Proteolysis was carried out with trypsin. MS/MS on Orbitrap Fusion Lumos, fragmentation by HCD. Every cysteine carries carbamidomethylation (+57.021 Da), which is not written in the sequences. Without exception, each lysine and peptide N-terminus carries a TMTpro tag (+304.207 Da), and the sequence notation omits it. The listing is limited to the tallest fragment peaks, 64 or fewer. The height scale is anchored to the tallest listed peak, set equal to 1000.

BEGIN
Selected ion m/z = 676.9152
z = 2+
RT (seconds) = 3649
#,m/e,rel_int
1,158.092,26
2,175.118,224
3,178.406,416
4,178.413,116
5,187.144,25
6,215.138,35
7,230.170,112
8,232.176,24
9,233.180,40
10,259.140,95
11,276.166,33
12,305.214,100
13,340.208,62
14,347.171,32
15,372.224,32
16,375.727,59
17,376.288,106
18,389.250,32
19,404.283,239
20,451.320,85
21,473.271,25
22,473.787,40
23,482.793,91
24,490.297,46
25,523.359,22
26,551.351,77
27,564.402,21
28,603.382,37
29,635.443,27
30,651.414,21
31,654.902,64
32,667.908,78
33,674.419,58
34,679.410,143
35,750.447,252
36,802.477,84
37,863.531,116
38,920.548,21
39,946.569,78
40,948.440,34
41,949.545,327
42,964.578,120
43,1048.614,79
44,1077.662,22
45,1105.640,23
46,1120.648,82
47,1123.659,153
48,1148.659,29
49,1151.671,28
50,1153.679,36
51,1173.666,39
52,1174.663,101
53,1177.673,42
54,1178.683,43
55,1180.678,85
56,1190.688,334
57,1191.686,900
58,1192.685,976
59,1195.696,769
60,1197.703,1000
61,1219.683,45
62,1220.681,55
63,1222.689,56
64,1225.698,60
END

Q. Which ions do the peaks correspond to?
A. 158.092: y1-NH3, 175.118: y1, 259.140: y2-NH3, 276.166: y2, 305.214: intact tag, 347.171: int. FQA, 372.224: y3-NH3, 376.288: a1, 389.250: y3, 404.283: b1, 473.271: y4-NH3, 490.297: y4, 523.359: a2, 551.351: b2, 603.382: y5, 651.414: a3, 667.908: parent-H2O++, 674.419: y6, 679.410: b3, 750.447: b4, 802.477: y7, 863.531: b5, 946.569: b6-H2O, 949.545: y8, 964.578: b6, 1077.662: b7

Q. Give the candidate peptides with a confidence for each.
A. VFQAITLTR
Confidence in the match: 99%

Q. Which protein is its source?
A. Uroporphyrinogen decarboxylase (UROD, P06132), residues 134 to 142.